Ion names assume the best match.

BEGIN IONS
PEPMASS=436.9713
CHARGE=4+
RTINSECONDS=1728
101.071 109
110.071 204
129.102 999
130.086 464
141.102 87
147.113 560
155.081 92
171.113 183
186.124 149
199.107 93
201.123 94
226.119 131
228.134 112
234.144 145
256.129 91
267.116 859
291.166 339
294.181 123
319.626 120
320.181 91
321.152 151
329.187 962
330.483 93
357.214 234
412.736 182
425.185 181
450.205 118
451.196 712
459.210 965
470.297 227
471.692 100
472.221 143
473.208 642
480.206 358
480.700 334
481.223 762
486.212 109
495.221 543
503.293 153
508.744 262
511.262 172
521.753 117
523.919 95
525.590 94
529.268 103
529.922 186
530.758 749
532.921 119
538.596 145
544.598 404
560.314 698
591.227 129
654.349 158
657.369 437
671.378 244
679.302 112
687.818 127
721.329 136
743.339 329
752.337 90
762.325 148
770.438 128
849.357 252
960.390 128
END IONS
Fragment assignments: y1 +K = 147.11, y5 = 503.29, y6 +G = 560.31, y7 +P = 657.37, y7++ = 329.19, y13++ = 687.82, y15+++ +SL = 525.59, y16+++ +G = 544.60, b2 +IG = 171.11, b9++ = 495.22, y1-H2O = 129.10, y1-NH3 = 130.09, b9-H2O++ = 486.21, int(PGGGNK) = 511.26, immonium H = 110.07
What it could be:
1. IGSLDNITHVPGGGNKK plus a calcium ion in place of two protons (+37.947 Da), site not determined | highly likely, 90%
From protein: Microtubule-associated protein tau (MAPT, P10636) | Protein positions: 671-687 | Measured neutral mass: 1743.856 Da

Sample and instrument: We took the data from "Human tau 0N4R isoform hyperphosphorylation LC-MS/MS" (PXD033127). The sample was taken from Homo sapiens. For digestion, trypsin was used. For these measurements the instrument was Q Exactive.